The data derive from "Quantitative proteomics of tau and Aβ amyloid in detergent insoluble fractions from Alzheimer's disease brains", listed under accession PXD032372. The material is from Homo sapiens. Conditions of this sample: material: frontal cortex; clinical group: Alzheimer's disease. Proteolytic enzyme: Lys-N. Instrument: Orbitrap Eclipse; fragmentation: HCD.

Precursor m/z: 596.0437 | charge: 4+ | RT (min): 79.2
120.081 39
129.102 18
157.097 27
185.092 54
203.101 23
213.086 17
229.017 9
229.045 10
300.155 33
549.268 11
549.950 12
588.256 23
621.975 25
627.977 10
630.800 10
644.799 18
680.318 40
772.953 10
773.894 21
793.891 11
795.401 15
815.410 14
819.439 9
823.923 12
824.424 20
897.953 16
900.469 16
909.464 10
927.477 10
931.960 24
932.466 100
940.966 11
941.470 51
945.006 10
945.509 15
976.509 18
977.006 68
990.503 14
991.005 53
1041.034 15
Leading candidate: KEAQSRC(+57.02)GEEIAVQFVDMVKG [90%]
PTMs: carbamidomethylation on C7
Elemental formula: C100H165N29O34S2
Monoisotopic mass: 2380.1515 Da
Mass error: -2.4 ppm
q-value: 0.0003
Protein: D-3-phosphoglycerate dehydrogenase (PHGDH, O43175)
Position in protein: 289-309
Measured neutral mass: 2380.146 Da
Order not shown by the fragments: K1-E10, V13-Q14, F15-V16, D17-G21
Matched peaks: 549.268: y5; 795.401: y7; 588.256: b10++; 644.799: b11++; 680.318: b12++; 793.891: b14++; 120.081: immonium F